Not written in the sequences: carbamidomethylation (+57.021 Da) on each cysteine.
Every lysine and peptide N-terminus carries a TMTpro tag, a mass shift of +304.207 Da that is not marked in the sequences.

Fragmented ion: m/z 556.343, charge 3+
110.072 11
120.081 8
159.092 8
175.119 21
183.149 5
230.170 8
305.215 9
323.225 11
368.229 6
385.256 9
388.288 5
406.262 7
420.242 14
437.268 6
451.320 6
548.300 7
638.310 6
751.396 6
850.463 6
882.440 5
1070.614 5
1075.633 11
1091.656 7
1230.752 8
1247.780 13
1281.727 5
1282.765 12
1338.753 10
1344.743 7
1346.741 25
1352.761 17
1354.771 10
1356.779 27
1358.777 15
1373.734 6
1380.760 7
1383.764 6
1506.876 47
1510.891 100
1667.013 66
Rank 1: DW(diox)LVKPIR
Confidence in the match: 0.90
Mods: dioxidation on W2; Calculated mass: 1666.0063 Da; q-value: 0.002; Neutral mass: 1666.007 Da
Peak annotations: 159.092 [Imm-W]; 175.119 [y1]; 305.215 [intact tag]; 368.229 [y3-NH3]; 385.256 [y3]; 420.242 [b1]; 638.310 [b2]; 751.396 [b3]; 850.463 [b4]; 1230.752 [y7-NH3]; 1247.780 [y7]; 1282.765 [b5]; 1667.013 [prec]

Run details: Sampled organism(s): Python bivittatus. Sample conditions: material: heart ventricle tissue; mixed: pooled feeding timepoints (TMT multiplex). Protease: trypsin. The data come from Q Exactive HF-X. The peak lists were processed by MaxQuant, which moves fragments of known charge to their 1+ m/z.